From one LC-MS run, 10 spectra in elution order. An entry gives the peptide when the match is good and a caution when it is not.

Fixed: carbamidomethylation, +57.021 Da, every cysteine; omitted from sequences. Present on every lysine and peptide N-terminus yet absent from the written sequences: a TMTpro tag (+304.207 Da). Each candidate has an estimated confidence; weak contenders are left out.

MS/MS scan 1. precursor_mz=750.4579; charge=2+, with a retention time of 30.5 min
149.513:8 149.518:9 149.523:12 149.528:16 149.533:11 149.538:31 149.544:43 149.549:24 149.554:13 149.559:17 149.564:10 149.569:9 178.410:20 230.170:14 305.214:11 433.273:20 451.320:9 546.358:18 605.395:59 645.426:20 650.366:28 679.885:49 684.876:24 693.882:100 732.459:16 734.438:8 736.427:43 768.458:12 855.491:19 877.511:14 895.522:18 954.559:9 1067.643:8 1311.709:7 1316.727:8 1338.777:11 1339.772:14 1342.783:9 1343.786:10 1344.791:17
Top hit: QLVSYPGK
Assignment confidence: 0.99
Molecular formula: C57[13C]14H116N12[15N]4O18
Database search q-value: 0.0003
Peak identities:
  305.214 tag ion
  433.273 b1+
  451.320 y1+
  546.358 b2+
  605.395 y3+
  645.426 b3+
  732.459 b4+
  768.458 y4+
  855.491 y5+
  877.511 b5-H2O+
  895.522 b5+
  954.559 y6+
  1067.643 y7+

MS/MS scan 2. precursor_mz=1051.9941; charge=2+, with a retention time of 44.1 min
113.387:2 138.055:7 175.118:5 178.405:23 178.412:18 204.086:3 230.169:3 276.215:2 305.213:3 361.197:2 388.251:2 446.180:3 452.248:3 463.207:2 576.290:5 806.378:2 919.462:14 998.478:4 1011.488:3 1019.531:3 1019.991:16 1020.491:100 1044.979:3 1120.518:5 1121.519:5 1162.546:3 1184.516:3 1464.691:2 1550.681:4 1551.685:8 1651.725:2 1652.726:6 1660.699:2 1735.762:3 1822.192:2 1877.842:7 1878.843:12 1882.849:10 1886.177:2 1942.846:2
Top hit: M(ox)TN(-nh3)GFSGADLTEICQR
Assignment confidence: 0.35
Runners-up: other - 0.65
Peak identities:
  175.118 y1+
  305.213 tag ion
  446.180 y3-NH3+
  452.248 b1+
  463.207 y3+
  576.290 y4+
  806.378 y6+
  919.462 y7+
  1019.991 precursor-CH4SO++
  1120.518 b9-CH4SO+
  1121.519 b9-CH4SO+ M+1
  1162.546 y10+
  1184.516 b9+
  1550.681 y14+
  1651.725 y15+

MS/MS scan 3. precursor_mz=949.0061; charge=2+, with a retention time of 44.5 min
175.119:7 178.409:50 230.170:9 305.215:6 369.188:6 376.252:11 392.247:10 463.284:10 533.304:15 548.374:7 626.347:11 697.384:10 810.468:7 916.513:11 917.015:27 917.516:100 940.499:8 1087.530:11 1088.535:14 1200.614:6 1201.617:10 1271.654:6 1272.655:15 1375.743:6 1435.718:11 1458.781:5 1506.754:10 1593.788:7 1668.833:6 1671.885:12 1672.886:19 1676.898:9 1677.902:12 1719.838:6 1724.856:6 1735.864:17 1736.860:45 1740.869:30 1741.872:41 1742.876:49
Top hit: SAYALGGLGSGICPNR
Assignment confidence: 0.75
Runners-up: other - 0.25
Peak identities:
  175.119 y1+
  305.215 tag ion
  369.188 y3-NH3+
  392.247 b1+
  463.284 b2+
  626.347 b3+
  697.384 b4+
  810.468 b5+
  1087.530 y11+
  1088.535 y11+ M+1
  1200.614 y12+
  1271.654 y13+

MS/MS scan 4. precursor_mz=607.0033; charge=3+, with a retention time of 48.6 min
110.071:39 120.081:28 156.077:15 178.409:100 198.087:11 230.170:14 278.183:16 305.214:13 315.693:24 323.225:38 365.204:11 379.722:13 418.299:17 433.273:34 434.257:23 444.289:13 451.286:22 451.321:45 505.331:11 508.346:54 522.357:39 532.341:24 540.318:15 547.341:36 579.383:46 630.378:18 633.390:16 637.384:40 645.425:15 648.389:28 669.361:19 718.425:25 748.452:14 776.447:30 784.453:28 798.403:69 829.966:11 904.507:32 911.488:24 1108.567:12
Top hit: ELTQQMFDAK
Assignment confidence: 0.99
Molecular formula: C68[13C]14H133N15[15N]4O24S
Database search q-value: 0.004
Peak identities:
  120.081 imm. F
  305.214 tag ion
  434.257 b1+
  451.321 y1+
  505.331 y2-NH3+
  522.357 y2+
  547.341 b2+
  630.378 b3-H2O+
  637.384 y3+
  648.389 b3+
  748.452 a4+
  776.447 b4+
  784.453 y4+
  904.507 b5+

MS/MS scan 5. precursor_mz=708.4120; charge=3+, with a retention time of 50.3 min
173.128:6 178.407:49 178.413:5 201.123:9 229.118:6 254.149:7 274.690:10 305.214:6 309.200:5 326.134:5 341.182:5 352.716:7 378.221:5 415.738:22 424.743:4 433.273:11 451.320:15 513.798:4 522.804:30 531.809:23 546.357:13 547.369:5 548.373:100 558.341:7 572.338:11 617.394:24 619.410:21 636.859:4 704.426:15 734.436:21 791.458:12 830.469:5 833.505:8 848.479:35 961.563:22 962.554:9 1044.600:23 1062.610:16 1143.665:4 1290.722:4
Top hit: QIASSGLTVEVDAPK
Assignment confidence: 0.99
Molecular formula: C81[13C]14H161N19[15N]4O30
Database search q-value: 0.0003
Peak identities:
  173.128 internal TV-CO
  201.123 internal TV
  229.118 internal VE
  274.690 y2++
  305.214 tag ion
  433.273 b1+
  451.320 y1+
  522.804 y7-NH3++
  546.357 b2+
  548.373 y2+
  617.394 b3+
  619.410 y3+
  704.426 b4+
  734.436 y4+
  791.458 b5+
  830.469 b6-H2O+
  833.505 y5+
  848.479 b6+
  961.563 b7+
  962.554 y6+
  1044.600 b8-H2O+
  1062.610 b8+
  1143.665 b9-H2O+
  1290.722 b10+

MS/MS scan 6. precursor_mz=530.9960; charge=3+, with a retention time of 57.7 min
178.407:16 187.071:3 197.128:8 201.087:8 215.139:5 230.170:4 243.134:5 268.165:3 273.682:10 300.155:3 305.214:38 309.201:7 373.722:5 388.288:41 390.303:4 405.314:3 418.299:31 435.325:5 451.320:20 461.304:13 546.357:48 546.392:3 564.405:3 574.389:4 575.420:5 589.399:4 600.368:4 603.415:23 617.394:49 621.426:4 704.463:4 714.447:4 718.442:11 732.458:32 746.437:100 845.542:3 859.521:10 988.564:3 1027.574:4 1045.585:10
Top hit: no reliable match

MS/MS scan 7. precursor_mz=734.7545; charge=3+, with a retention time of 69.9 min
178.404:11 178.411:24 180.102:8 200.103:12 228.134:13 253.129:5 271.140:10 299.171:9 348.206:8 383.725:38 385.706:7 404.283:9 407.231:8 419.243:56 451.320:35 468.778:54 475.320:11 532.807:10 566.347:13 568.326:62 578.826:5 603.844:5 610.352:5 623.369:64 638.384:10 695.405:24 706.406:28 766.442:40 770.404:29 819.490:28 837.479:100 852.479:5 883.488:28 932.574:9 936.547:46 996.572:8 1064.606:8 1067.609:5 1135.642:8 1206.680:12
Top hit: VAYGAAVQAAILM(ox)GDK
Assignment confidence: 0.99
Molecular formula: C86[13C]14H166N20[15N]4O28S
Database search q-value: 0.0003
Peak identities:
  200.103 internal QA
  228.134 internal VQ
  271.140 internal QAA
  299.171 internal AVQ
  385.706 y4++
  404.283 b1+
  451.320 y1+
  475.320 b2+
  566.347 y2+
  623.369 y3+
  638.384 b3+
  695.405 b4+
  706.406 y4-CH4SO+
  766.442 b5+
  770.404 y4+
  819.490 y5-CH4SO+
  837.479 b6+
  883.488 y5+
  932.574 y6-CH4SO+
  936.547 b7+
  996.572 y6+
  1064.606 b8+
  1067.609 y7+
  1135.642 b9+
  1206.680 b10+

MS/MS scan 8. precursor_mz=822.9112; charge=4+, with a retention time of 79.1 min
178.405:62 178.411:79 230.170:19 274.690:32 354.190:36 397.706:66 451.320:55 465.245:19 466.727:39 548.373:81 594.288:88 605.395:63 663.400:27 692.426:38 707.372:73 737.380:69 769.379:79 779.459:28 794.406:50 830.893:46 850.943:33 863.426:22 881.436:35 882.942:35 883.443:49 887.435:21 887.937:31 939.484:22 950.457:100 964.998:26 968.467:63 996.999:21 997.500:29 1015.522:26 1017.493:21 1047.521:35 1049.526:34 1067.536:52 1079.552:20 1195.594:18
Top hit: CELSSSVQTDINLPYLTM(ox)DSSGPK, carrying a sodium ion in place of a proton (+21.982 Da) at an undetermined site
Assignment confidence: 0.85
Runners-up: other - 0.15
Peak identities:
  274.690 y2++
  451.320 y1+
  465.245 b1+
  548.373 y2+
  594.288 b2+
  605.395 y3+
  692.426 y4+
  707.372 b3+
  737.380 y11-CH4SO++
  769.379 y11++
  779.459 y5+
  794.406 b4+
  850.943 y13-CH4SO++
  863.426 b5-H2O+
  881.436 b5+
  882.942 y13++
  883.443 y13++ M+1
  939.484 y14++
  950.457 b6-H2O+
  964.998 y15-CH4SO++
  968.467 b6+
  996.999 y15++
  997.500 y15++ M+1
  1015.522 y16-CH4SO++
  1047.521 y16++
  1049.526 b7-H2O+
  1067.536 b7+
  1195.594 b8+

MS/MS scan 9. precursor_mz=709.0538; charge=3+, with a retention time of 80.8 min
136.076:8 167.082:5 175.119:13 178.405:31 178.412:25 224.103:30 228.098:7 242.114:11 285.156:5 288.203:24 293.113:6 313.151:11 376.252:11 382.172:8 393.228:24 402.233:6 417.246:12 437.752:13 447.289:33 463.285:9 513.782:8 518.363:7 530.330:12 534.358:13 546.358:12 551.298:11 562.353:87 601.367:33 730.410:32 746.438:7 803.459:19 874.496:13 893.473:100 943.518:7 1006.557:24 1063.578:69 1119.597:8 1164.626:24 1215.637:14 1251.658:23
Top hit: AAVP(ox)SGASTGIYEALELR
Assignment confidence: 0.60
Runners-up: other - 0.40
Peak identities:
  136.076 imm. Y
  175.119 y1+
  288.203 y2+
  293.113 internal YE
  376.252 b1+
  417.246 y3+
  447.289 b2+
  518.363 a3+
  530.330 y4+
  546.358 b3+
  601.367 y5+
  730.410 y6+
  746.438 b5+
  803.459 b6+
  874.496 b7+
  893.473 y7+
  943.518 b8-H2O+
  1006.557 y8+
  1063.578 y9+
  1119.597 b10+
  1164.626 y10+
  1251.658 y11+

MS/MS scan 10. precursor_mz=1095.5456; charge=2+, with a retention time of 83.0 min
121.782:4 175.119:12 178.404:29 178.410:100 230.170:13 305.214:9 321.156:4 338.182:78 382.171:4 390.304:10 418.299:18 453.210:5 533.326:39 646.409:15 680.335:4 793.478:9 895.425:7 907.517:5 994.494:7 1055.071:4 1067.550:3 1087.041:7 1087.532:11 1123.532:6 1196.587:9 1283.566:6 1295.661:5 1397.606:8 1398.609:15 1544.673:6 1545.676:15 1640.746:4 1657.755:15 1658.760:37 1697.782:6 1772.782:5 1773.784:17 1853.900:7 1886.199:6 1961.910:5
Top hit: LDLFNCEVTNLNDYR
Assignment confidence: 0.99
Molecular formula: C89[13C]7H149N23[15N]2O31S
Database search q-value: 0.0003
Peak identities:
  175.119 y1+
  305.214 tag ion
  321.156 y2-NH3+
  338.182 y2+
  390.304 a1+
  418.299 b1+
  453.210 y3+
  533.326 b2+
  646.409 b3+
  680.335 y5+
  793.478 b4+
  895.425 y7+
  907.517 b5+
  994.494 y8+
  1067.550 b6+
  1123.532 y9+
  1196.587 b7+
  1283.566 y10+
  1295.661 b8+
  1397.606 y11+
  1544.673 y12+
  1640.746 y13-NH3+
  1657.755 y13+
  1772.782 y14+

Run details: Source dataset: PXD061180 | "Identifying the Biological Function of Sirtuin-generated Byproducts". The analysed material came from Homo sapiens. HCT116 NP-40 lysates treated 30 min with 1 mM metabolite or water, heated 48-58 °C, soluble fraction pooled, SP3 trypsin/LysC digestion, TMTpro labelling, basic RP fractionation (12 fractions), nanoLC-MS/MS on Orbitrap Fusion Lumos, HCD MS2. The sample: strain: HCT116; material: cell lysate; extract: soluble fraction after 48-58 °C heat gradient; multiplexed treatments: water control, O-acetyl-ADP-ribose, ADP-ribose, nicotinamide, NAD, AMP (1 mM each). Protease for the digest: trypsin. Fragmentation was carried out by HCD, with Orbitrap Fusion Lumos as the instrument.